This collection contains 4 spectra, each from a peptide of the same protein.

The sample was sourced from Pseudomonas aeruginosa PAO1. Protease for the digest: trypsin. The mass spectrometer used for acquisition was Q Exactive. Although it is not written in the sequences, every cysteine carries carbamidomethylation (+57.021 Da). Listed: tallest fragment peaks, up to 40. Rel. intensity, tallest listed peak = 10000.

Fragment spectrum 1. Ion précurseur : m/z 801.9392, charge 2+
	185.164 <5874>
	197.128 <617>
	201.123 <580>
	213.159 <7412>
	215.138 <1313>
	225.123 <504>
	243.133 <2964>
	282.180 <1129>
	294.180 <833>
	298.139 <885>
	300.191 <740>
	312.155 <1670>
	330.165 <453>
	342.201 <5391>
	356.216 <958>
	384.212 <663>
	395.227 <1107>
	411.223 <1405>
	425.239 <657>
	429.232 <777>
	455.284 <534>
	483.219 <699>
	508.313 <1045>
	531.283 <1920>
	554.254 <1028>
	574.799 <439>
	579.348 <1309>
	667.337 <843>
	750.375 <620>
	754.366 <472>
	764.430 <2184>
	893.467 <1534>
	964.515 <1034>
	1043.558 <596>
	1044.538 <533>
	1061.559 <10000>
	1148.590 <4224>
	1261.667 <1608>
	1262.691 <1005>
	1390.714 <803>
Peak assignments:
1061.559  y10
213.159  b2
185.164  a2
342.201  b3
1148.590  y11
243.133  internal LE
764.430  y7
531.283  y10^2+
312.155  internal ELS-H2O
1261.667  y12
893.467  y8
215.138  internal LT
579.348  y5
395.227  y3
508.313  y4
964.515  y9
554.254  internal PAEGQA
356.216  internal LEL
298.139  internal PAE
294.180  y2
1390.714  y13
483.219  internal PAEGQ
197.128  internal LT-H2O
1043.558  y10-H2O
201.123  internal LS
455.284  b4
1044.538  y10-NH3
225.123  internal LE-H2O
330.165  internal ELS
574.799  y11^2+
Assignment: VLELSPAEGQALTFK, secure, 99%

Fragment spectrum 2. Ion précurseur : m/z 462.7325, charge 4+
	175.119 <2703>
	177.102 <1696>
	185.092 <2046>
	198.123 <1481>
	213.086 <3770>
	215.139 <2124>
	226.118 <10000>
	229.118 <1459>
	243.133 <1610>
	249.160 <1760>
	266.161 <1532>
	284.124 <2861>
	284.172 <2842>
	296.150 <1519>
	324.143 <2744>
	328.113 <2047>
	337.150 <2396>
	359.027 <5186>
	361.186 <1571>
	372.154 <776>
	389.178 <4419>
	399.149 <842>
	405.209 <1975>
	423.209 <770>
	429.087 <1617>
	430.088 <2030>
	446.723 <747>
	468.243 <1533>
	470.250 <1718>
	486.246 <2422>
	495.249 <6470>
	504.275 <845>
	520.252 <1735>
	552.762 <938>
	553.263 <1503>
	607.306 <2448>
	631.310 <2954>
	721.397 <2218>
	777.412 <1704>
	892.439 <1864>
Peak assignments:
495.249  y8^2+
389.178  internal PQY
631.310  b5
284.124  internal PDA
284.172  y2
607.306  y4
486.246  y8-H2O^2+
215.139  a2
328.113  internal DPD
405.209  internal QYL
892.439  y7
520.252  internal PDAVH
470.250  y3
777.412  y6
243.133  b2
468.243  b4
266.161  y2-H2O
552.762  y9^2+
399.149  internal DPDA
423.209  internal VHW
446.723  y7^2+
Assignment: IEPQYLDPDAVHWHK, secure, 99%

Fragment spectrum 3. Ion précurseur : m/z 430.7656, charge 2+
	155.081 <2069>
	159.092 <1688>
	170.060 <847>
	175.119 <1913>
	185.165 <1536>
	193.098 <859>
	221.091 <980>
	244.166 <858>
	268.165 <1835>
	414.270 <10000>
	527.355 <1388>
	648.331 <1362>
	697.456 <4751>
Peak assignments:
414.270  y4
697.456  y7
155.081  internal PG
268.165  internal LPG
527.355  y5
221.091  b2
193.098  a2
Assignment: YGILPGIK, secure, 99%

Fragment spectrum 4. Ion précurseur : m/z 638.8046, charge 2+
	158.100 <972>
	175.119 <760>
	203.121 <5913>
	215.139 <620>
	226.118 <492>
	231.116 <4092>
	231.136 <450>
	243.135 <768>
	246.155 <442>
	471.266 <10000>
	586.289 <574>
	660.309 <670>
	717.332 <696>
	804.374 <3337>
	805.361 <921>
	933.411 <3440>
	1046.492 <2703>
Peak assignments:
471.266  y4
203.121  a2
231.116  b2
933.411  y8
1046.492  y9
243.135  internal IE
175.119  y1
717.332  y6
215.139  internal IE-CO
586.289  y5
226.118  internal PQ
246.155  y2
Assignment: MVIESMDPQAR, secure, 99%

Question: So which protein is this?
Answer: Beta-ketoacyl-[acyl-carrier-protein] synthase FabY (fabY, Q9HU15).

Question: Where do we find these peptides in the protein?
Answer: MVIESMDPQAR (28-38), IEPQYLDPDAVHWHK (89-103), VLELSPAEGQALTFK (104-118), YGILPGIK (491-498).

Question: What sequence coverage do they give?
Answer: They cover 8% of the protein, 49 of its 634 residues.